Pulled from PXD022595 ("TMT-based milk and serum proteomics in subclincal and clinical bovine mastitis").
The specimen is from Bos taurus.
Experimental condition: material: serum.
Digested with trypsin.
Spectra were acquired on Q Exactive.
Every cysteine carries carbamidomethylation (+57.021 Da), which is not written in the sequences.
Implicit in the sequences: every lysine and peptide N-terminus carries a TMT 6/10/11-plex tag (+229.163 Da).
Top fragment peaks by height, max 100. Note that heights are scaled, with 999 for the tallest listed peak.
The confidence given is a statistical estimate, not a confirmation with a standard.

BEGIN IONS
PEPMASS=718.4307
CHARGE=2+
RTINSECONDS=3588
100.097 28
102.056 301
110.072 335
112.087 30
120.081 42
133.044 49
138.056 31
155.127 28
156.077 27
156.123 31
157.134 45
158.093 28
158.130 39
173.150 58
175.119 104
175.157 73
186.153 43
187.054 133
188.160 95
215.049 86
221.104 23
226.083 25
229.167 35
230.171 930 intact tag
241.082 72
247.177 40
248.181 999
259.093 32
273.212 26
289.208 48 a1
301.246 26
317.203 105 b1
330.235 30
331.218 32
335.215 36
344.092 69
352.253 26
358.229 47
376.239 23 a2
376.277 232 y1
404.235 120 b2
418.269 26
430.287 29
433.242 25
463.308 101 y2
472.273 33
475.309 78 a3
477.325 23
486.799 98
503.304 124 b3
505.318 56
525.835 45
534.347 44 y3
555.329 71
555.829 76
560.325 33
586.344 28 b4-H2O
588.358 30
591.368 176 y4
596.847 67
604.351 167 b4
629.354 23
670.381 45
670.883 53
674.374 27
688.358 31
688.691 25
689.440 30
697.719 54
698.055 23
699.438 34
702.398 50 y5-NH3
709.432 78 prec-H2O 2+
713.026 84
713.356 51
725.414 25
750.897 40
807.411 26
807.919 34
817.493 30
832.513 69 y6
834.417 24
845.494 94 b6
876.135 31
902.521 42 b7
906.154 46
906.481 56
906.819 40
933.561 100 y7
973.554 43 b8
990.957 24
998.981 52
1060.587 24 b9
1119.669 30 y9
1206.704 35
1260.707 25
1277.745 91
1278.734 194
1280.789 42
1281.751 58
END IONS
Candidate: SSVTLQGASK, probability 0.99
Modifications: only the fixed ones | Formula: C56[13C]8H112N14[15N]2O20 | Intensity explained: 35% | Backbone bonds with an ion: 8 of 9 | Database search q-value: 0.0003 | Source protein: Apolipoprotein B (APOB, E1BNR0) | Taxon: Bos taurus | Order not shown by the fragments: L5-Q6